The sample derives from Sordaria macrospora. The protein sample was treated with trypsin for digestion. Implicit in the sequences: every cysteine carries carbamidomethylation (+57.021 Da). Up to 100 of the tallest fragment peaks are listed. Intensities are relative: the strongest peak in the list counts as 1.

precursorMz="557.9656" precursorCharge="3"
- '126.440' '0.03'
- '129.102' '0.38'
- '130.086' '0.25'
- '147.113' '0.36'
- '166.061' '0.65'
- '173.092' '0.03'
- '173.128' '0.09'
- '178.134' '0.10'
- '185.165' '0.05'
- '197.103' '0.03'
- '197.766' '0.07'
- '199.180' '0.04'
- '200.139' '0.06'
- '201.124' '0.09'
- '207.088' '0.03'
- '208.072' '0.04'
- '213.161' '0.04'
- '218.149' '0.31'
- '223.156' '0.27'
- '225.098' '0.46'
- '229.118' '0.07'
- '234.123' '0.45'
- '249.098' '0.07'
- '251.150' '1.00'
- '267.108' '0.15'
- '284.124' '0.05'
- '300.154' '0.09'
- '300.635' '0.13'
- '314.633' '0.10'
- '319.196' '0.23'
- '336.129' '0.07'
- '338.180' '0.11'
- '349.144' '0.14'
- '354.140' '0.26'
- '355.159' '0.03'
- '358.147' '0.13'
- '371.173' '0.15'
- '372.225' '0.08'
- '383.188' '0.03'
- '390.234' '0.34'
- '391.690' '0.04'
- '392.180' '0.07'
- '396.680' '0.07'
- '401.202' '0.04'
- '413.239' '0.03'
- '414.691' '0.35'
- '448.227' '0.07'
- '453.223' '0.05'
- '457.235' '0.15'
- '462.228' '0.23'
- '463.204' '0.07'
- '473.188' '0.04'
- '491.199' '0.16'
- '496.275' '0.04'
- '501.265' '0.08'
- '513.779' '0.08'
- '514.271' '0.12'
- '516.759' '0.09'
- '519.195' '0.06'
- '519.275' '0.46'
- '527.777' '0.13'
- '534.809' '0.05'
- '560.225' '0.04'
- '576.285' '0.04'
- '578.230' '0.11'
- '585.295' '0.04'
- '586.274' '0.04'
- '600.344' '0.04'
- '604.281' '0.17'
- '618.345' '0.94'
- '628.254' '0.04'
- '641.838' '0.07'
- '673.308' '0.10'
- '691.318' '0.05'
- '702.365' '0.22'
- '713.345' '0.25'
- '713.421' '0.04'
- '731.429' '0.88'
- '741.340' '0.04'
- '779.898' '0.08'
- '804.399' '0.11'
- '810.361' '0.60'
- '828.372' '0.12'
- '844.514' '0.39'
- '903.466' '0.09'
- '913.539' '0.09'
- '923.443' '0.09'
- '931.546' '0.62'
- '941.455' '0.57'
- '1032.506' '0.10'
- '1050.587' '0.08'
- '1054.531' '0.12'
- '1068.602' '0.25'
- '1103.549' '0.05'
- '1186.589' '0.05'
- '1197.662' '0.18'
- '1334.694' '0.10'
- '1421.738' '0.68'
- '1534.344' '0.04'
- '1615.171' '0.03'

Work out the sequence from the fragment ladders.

For the precursor at m/z 557.9656 in charge state 3+, the neutral mass is 1670.875 Da.

The y ladder begins at 19.018 (water plus a proton) and is read from the C-terminus:
y1 147.113: +128.095 = K
y2 218.149: +71.036 = A
y3 319.196: +101.047 = T
y4 390.234: +71.038 = A
y5 519.275: +129.041 = E
y6 618.345: +99.070 = V
y7 731.429: +113.084 = L/I
y8 844.514: +113.085 = L/I
y9 931.546: +87.032 = S
y10 1068.602: +137.056 = H
y11 1197.662: +129.060 = E
y13 1421.738: +224.076 = a gap that fits H + S (order open)
The gap from the last y ion to the whole peptide (MH+) is 250.14, which corresponds to a gap that fits H + L/I (order open)

b ions in order from the N-terminus, measured from a proton (1.007):
b2 251.150: +250.143 = a gap that fits H + L/I (order open)
b3 338.180: +87.030 = S
b5 604.281: +266.101 = a gap that fits E + H (order open)
b6 741.340: +137.059 = H
b7 828.372: +87.032 = S
b8 941.455: +113.083 = L/I
b9 1054.531: +113.076 = L/I

Between the cleavages of b 338.180 and y 1197.662, by the precursor mass: 137.05 = H

Reading, N- to C-terminus: (250.143 Da)SHEHSLLVEATAK (unresolved stretches are given as masses). Any L could be I.

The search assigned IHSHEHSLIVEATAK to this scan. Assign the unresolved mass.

- IH: calculated 250.143, observed 250.143
Calculated mass 1670.874 Da; observed 1670.875 Da.

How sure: confident, 99%
Fragment matches:
- 129.102: y1-H2O+
- 130.086: y1-NH3+
- 147.113: y1+
- 173.092: internal AT
- 185.165: internal IV-CO
- 197.103: internal HS-CO
- 200.139: y2-H2O+
- 201.124: y2-NH3+
- 207.088: internal HS-H2O
- 213.161: internal IV
- 218.149: y2+
- 223.156: a2+
- 225.098: internal HS
- 229.118: b4-H2O++
- 249.098: internal HE-H2O
- 251.150: b2+
- 267.108: internal HE
- 300.154: internal VEA
- 319.196: y3+
- 336.129: internal SHE-H2O
- 338.180: b3+
- 354.140: internal SHE
- 371.173: b6++
- 372.225: y4-H2O+
- 390.234: y4+
- 401.202: internal VEAT
- 413.239: internal IVEA
- 414.691: b7++
- 457.235: b4-H2O+
- 462.228: b8-H2O++
- 491.199: internal HSHE
- 501.265: y5-H2O+
- 519.275: y5+
- 527.777: b9++
- 534.809: y10++
- 576.285: a5+
- 586.274: b5-H2O+
- 604.281: b5+
- 618.345: y6+
- 641.838: b11++
- 702.365: y13-H2O++
- 713.345: a6+
- 713.421: y7-H2O+
- 731.429: y7+
- 741.340: b6+
- 779.898: y14++
- 810.361: b7-H2O+
- 828.372: b7+
- 844.514: y8+
- 913.539: y9-H2O+
- 923.443: b8-H2O+
- 931.546: y9+
- 941.455: b8+
- 1050.587: y10-H2O+
- 1054.531: b9+
- 1068.602: y10+
- 1197.662: y11+
- 1334.694: y12+
- 1421.738: y13+